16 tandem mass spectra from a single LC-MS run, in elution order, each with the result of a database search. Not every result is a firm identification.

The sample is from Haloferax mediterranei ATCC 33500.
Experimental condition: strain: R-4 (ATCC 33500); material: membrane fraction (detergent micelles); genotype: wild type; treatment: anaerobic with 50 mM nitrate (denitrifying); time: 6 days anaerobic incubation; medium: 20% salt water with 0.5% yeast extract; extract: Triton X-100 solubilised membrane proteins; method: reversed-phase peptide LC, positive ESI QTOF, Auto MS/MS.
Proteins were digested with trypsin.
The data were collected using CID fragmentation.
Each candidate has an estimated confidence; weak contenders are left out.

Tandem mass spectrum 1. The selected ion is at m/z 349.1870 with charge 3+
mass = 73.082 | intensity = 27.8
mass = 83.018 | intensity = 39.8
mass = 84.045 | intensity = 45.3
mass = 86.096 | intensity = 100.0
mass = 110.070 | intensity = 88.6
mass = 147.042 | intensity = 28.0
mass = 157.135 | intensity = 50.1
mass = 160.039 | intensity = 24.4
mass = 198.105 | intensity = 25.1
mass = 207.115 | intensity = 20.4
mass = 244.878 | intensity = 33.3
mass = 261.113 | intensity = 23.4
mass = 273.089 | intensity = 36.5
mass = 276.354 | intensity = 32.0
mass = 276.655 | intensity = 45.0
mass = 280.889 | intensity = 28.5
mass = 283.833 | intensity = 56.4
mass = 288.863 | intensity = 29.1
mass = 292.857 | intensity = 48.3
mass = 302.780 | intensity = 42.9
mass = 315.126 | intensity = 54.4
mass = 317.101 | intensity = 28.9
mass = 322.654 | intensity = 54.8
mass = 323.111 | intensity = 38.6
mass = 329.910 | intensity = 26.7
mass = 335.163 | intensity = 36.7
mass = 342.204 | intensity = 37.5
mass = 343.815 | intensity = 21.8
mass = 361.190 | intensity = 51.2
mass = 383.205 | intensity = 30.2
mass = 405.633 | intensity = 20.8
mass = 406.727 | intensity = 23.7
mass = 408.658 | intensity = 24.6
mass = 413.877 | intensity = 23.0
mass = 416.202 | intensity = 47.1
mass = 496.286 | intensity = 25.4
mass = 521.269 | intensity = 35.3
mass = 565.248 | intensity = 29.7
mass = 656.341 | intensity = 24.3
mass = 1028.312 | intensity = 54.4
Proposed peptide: no confident match

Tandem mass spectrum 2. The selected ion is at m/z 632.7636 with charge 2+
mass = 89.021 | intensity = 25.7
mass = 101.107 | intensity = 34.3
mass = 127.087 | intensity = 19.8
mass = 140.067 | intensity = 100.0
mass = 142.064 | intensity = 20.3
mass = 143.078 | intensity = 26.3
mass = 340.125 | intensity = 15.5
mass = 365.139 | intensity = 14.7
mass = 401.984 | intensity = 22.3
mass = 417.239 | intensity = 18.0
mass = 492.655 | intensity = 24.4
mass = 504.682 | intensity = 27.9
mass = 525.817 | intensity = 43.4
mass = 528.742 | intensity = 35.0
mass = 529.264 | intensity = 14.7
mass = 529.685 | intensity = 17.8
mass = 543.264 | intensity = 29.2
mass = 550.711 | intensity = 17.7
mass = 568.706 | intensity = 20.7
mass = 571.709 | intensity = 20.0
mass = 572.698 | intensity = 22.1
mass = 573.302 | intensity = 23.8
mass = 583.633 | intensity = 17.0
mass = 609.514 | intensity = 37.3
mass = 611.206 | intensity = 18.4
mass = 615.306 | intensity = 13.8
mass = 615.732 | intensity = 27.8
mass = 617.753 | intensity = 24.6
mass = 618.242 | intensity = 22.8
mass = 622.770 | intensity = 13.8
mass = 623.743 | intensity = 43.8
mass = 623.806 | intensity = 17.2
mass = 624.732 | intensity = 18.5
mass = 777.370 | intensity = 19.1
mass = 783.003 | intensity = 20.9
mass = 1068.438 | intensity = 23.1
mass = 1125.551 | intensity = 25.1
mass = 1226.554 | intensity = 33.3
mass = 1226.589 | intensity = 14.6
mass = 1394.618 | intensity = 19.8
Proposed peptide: unidentified

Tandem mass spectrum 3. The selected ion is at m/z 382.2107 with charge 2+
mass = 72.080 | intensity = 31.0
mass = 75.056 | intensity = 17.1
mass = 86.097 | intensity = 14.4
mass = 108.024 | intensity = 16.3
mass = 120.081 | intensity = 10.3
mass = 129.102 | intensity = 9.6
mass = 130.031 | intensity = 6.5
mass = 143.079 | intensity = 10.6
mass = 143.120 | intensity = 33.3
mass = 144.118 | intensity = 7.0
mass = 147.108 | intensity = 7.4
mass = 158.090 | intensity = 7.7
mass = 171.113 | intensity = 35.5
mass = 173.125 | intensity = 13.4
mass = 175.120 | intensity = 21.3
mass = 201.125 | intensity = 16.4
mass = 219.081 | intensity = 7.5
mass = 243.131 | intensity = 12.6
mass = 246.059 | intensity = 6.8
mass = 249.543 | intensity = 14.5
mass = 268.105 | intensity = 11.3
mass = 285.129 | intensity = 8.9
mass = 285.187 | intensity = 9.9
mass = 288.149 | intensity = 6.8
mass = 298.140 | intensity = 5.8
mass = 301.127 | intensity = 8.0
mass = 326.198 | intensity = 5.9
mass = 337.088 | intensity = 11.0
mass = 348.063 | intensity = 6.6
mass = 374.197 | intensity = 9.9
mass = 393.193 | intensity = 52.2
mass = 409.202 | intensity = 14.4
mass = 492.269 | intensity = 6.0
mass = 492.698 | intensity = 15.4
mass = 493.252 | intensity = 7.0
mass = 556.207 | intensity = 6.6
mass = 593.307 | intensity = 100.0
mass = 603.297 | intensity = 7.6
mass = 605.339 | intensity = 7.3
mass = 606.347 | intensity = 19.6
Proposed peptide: GITVSMR (low)
Fragment annotation: 175.12 (y1+); 393.19 (y3+); 492.27 (y4+); 593.31 (y5+); 171.11 (b2+); 158.09 (y1-NH3+); 288.15 (y5-H2O++); 143.12 (a2+); 201.13 (internal TV); 219.08 (internal SM); 72.08 (immonium V); 86.10 (immonium L/I)

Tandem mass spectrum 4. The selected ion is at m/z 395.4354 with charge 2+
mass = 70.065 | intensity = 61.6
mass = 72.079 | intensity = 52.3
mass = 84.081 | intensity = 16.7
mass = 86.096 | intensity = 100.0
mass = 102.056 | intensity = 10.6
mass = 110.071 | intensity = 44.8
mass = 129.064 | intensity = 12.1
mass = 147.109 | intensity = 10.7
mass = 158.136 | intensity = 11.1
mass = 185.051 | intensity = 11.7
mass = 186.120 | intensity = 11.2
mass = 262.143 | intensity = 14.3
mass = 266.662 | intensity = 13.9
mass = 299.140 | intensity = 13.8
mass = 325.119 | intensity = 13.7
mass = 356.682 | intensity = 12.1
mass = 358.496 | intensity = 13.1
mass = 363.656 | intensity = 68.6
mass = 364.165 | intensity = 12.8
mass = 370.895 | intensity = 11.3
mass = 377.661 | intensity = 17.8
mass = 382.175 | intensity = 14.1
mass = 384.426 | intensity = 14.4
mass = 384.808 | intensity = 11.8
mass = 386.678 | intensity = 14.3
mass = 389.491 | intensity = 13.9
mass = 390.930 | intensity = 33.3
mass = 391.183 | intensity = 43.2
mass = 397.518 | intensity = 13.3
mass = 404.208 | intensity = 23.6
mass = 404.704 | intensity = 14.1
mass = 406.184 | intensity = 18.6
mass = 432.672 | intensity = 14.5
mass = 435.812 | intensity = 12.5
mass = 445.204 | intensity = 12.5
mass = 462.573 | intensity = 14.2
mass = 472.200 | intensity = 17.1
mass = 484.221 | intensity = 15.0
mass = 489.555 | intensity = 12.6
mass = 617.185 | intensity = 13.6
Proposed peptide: unknown

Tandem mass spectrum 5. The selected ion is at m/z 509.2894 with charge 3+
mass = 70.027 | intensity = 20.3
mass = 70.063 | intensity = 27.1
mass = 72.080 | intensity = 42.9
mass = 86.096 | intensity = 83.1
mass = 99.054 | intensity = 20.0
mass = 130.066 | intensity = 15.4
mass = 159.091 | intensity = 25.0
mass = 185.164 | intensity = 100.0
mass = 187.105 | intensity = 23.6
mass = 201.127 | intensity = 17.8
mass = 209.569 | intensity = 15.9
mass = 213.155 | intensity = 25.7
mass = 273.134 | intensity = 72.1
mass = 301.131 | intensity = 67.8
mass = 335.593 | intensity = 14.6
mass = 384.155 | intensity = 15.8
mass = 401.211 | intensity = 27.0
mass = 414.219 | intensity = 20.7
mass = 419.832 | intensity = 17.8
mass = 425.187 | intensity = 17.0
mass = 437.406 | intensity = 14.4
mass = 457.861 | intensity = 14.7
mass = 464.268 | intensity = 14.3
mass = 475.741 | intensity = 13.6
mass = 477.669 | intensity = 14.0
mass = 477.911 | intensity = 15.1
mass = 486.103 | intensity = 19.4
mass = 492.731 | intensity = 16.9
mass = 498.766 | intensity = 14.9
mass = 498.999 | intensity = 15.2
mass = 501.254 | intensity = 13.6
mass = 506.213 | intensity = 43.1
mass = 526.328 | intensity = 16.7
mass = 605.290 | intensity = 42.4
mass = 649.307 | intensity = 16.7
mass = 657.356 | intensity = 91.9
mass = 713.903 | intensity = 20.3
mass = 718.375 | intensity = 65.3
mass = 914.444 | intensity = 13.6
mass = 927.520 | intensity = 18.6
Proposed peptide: VLGEVTPEKVEVAR (low)
Fragment annotation: 927.52 (y8+); 464.27 (y8++); 657.36 (y12++); 713.90 (y13++); 185.16 (a2+); 70.06 (immonium P); 72.08 (immonium V); 86.10 (immonium L/I)

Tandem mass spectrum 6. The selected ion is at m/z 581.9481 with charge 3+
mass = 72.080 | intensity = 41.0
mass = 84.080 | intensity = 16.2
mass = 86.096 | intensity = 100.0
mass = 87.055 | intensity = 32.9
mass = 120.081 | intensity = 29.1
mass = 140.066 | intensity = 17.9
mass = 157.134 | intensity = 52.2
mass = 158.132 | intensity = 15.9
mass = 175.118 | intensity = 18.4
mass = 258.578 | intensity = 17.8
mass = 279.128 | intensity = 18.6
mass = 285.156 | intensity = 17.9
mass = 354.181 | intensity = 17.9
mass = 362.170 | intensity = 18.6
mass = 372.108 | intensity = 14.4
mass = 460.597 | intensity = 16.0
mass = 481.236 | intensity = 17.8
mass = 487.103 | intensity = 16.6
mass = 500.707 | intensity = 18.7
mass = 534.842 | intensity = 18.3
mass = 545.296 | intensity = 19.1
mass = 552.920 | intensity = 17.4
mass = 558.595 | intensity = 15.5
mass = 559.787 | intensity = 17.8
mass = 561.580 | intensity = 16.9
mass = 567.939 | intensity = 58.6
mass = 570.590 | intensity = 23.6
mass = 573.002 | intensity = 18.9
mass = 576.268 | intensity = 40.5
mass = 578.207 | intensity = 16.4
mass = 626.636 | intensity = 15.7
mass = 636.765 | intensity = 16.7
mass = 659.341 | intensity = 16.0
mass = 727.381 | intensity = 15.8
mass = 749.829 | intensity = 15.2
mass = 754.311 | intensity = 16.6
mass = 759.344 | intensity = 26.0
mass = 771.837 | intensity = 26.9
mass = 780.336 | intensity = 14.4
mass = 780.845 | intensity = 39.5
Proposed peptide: not identified

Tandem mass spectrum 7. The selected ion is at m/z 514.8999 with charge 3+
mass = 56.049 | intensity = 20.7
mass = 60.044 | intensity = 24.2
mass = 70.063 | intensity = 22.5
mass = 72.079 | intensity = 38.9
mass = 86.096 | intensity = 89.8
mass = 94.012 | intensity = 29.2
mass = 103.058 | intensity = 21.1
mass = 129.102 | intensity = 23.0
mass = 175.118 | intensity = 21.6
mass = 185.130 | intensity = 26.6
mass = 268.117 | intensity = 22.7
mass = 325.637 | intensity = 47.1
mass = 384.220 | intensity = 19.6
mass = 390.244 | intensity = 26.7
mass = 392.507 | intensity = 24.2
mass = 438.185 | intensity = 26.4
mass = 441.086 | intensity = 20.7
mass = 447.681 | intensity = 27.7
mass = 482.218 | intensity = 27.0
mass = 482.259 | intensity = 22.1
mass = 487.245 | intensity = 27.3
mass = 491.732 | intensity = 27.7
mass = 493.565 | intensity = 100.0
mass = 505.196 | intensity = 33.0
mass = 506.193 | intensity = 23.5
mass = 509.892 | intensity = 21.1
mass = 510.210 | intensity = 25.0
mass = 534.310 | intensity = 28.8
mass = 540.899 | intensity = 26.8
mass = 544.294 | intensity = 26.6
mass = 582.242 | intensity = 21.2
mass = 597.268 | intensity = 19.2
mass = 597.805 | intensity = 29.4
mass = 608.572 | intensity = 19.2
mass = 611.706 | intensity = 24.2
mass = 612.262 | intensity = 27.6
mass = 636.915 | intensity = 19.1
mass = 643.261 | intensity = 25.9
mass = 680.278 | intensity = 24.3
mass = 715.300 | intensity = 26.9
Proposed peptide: not identified

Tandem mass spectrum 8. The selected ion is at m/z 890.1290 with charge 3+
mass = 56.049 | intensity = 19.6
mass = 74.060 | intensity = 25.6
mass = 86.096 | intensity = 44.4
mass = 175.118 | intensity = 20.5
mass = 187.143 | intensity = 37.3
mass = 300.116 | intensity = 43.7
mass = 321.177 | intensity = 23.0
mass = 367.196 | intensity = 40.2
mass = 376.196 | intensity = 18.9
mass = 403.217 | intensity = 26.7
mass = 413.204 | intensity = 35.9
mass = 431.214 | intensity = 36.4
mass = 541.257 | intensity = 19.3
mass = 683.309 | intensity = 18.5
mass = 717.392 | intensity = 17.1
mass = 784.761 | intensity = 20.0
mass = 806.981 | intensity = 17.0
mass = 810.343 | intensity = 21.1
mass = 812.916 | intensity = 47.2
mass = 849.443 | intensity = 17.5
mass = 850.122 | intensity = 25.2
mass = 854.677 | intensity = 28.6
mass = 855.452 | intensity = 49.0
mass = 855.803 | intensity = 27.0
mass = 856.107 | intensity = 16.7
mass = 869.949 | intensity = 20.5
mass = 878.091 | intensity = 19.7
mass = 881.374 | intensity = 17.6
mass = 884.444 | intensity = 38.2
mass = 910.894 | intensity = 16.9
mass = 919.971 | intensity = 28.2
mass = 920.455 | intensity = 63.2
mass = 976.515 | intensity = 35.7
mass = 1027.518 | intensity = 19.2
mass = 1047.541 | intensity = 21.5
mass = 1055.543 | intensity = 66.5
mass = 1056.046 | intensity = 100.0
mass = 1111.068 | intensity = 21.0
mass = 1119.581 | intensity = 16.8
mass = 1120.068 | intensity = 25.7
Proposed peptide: ESTIQGTITNDGPQTAHDAVLVVSSK (low)
Fragment annotation: 74.06 (y1++); 321.18 (y3+); 919.97 (y18++); 976.52 (y19++); 1055.54 (y21++); 1119.58 (y22++); 431.21 (b4+); 403.22 (y4-NH3+); 717.39 (y14-H2O++); 1111.07 (y22-NH3++); 300.12 (b3-H2O+); 413.20 (b4-H2O+); 541.26 (b5-H2O+); 1027.52 (b10-H2O+); 884.44 (p-NH3+++); 86.10 (immonium L/I); 1056.05 (y21++ isotope)

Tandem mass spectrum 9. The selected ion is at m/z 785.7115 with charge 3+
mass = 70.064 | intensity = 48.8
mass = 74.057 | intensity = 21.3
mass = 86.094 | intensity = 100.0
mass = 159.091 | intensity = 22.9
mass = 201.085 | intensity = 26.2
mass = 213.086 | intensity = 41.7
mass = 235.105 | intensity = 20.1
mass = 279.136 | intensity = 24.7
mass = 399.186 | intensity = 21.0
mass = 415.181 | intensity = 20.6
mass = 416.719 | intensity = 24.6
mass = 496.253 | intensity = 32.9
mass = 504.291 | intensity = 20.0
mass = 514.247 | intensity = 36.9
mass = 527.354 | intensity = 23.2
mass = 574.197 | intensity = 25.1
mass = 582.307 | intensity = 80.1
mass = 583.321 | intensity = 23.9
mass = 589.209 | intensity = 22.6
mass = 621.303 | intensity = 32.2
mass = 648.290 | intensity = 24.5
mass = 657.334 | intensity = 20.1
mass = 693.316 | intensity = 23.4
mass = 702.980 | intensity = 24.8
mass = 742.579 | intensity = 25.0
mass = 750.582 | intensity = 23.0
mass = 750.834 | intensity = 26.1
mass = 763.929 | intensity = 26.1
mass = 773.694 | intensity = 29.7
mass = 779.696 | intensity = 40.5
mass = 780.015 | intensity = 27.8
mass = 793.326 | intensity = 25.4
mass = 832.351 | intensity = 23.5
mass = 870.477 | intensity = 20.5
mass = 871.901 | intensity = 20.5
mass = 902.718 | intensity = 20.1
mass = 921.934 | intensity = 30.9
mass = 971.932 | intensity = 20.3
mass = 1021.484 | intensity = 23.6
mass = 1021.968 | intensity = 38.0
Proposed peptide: EALDDEGVAYEPTDWHPGILK (low)
Fragment annotation: 527.35 (y5+); 582.31 (y10++); 1021.48 (y18++); 201.09 (b2+); 779.70 (p-H2O+++); 415.18 (internal ALDD); 70.06 (immonium P); 86.09 (immonium L/I); 159.09 (immonium W)

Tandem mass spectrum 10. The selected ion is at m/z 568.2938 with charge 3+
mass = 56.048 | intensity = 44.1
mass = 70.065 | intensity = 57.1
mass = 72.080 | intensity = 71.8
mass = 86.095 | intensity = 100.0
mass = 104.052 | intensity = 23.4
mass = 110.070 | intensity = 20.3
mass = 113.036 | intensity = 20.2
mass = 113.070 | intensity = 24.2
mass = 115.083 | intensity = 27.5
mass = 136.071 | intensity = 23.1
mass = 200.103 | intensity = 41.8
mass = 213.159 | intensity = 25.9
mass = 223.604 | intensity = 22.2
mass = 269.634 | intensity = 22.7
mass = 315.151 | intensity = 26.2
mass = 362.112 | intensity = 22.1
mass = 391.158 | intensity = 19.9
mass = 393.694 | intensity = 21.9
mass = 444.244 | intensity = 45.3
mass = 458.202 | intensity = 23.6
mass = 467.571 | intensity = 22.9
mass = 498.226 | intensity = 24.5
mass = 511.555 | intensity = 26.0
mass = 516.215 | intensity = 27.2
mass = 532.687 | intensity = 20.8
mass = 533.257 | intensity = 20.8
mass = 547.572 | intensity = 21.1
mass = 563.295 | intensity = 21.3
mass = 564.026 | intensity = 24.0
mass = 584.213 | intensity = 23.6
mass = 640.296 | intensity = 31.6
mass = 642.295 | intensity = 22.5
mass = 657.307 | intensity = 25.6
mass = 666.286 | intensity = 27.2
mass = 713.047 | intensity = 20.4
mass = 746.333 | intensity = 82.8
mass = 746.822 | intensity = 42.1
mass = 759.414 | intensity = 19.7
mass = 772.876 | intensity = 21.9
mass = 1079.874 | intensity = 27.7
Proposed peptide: AQGWDVVGMTTIPEAK (low)
Fragment annotation: 444.24 (y4+); 759.41 (y7+); 200.10 (b2+); 657.31 (b6+); 458.20 (internal GWDV); 70.07 (immonium P); 72.08 (immonium V); 86.10 (immonium L/I); 104.05 (immonium M)

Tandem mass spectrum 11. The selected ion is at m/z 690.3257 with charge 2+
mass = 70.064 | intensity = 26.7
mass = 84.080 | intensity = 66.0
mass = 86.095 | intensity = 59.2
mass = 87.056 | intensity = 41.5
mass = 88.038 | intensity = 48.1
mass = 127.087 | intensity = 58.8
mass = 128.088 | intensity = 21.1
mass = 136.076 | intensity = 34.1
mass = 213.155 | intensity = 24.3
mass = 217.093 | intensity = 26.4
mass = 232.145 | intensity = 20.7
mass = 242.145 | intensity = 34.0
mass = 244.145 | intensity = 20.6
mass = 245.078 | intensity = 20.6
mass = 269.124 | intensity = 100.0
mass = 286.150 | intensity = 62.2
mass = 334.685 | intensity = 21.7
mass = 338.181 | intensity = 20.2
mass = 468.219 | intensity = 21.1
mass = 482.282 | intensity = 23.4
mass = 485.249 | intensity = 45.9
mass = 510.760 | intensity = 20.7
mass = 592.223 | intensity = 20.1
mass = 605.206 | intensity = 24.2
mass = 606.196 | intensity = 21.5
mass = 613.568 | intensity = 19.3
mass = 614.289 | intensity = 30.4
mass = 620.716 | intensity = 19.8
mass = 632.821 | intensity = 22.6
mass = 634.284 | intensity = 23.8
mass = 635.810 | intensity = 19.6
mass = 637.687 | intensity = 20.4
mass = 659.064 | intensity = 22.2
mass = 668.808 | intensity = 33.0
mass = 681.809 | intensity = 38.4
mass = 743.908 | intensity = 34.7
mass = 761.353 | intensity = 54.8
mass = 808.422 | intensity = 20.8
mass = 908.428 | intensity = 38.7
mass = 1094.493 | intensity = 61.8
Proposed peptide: not identified

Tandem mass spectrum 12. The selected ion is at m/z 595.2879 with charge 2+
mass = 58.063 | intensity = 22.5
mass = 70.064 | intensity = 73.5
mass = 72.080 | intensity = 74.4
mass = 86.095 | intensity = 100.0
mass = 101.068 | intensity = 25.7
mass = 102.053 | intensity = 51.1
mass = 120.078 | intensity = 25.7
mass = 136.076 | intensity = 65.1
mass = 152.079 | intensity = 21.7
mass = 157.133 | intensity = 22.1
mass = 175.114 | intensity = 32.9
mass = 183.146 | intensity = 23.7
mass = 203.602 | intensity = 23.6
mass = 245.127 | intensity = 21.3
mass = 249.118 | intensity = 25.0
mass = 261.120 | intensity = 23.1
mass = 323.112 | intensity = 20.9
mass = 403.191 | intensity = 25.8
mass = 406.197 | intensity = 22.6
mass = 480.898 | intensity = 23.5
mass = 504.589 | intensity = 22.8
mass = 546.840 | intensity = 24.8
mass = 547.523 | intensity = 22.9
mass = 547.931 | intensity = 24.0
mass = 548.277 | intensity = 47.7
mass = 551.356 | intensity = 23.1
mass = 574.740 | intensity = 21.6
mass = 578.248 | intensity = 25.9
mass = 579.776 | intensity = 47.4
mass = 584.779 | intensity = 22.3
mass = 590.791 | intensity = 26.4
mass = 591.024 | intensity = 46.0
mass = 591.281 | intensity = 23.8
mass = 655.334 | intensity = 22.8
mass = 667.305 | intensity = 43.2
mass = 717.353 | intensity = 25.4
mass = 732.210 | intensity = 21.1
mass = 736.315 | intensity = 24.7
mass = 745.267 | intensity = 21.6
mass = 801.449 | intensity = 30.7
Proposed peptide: no reliable match

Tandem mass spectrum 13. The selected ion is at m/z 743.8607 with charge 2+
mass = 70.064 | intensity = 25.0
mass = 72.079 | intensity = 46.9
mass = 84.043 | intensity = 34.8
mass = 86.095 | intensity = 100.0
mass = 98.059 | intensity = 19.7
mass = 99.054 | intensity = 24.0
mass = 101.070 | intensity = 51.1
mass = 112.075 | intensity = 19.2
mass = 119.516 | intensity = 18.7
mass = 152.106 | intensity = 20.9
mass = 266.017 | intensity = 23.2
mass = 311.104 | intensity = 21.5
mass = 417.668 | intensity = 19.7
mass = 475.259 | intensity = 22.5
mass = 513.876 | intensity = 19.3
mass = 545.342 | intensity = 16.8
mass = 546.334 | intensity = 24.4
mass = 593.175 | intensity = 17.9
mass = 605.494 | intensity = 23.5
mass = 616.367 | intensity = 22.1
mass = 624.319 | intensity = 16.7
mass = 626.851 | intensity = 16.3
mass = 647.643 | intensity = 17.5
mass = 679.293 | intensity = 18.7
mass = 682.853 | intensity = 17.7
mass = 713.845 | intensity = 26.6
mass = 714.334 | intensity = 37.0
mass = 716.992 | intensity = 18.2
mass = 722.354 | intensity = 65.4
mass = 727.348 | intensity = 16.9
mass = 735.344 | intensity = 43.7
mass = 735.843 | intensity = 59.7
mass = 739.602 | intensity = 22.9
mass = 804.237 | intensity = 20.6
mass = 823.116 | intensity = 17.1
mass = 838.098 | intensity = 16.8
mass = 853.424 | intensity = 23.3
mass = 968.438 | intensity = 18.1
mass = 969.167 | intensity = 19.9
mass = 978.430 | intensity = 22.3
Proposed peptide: unassigned

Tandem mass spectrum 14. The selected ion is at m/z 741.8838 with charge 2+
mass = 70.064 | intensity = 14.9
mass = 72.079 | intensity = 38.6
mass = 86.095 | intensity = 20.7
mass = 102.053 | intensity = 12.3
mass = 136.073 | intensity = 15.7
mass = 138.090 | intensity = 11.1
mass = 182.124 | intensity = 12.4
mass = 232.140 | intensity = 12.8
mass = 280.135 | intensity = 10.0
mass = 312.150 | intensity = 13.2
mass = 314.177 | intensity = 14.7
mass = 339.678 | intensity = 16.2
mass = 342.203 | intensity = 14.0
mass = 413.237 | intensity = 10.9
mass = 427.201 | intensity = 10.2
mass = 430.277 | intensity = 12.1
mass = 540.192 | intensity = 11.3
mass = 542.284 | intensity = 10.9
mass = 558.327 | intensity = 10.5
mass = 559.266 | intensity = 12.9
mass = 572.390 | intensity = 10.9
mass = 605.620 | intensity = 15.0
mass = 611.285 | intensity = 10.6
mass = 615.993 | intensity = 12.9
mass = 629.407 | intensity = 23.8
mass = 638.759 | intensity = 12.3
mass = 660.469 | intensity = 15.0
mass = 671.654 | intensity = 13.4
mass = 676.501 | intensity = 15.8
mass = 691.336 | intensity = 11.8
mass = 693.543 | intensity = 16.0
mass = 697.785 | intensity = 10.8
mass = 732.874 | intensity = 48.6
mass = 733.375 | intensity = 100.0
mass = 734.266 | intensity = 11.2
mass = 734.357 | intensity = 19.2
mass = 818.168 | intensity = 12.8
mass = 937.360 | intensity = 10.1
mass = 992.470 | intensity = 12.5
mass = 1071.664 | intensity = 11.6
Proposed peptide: unknown

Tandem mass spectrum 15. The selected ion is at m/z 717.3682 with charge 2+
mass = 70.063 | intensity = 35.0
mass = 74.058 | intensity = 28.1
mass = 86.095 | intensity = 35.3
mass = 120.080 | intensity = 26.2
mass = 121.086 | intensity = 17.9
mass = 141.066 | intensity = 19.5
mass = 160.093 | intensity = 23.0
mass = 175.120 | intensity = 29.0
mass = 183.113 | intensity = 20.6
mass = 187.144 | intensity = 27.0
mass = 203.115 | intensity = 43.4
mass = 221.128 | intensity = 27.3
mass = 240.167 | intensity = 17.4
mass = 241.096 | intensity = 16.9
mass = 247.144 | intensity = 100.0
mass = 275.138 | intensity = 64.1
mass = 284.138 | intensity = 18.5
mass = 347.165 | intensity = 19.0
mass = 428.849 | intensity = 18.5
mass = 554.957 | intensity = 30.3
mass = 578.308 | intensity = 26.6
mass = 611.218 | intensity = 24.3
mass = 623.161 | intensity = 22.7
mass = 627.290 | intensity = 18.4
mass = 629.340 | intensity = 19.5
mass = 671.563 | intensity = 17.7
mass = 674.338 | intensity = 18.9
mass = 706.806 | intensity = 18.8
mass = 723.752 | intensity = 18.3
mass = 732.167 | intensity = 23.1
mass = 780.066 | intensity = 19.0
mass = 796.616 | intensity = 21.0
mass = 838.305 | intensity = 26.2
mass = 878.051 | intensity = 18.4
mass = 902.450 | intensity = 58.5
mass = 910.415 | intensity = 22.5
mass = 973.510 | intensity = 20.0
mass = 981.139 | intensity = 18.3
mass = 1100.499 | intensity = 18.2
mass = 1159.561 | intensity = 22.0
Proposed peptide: none found

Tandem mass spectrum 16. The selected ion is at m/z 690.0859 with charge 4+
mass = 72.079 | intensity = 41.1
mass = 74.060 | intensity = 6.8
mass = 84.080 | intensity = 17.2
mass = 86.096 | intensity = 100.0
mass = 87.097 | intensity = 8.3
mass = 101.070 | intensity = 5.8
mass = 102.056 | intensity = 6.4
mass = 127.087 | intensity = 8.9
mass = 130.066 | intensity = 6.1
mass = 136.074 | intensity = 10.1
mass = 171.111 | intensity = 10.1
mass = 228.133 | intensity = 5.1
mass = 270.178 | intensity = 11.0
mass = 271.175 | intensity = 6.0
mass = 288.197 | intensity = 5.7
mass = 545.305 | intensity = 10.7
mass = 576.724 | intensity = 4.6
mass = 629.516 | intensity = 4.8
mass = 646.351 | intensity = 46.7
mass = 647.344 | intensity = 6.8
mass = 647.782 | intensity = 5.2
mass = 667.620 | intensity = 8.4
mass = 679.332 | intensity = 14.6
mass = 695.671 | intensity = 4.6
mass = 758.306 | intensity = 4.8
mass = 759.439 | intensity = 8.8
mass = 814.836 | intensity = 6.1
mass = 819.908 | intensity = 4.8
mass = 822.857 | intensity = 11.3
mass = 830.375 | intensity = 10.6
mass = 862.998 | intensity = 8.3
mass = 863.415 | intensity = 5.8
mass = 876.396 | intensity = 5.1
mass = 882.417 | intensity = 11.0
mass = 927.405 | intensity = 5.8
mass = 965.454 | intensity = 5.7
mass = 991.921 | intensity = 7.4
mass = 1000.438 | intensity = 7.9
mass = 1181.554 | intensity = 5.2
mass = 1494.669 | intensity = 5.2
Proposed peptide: unknown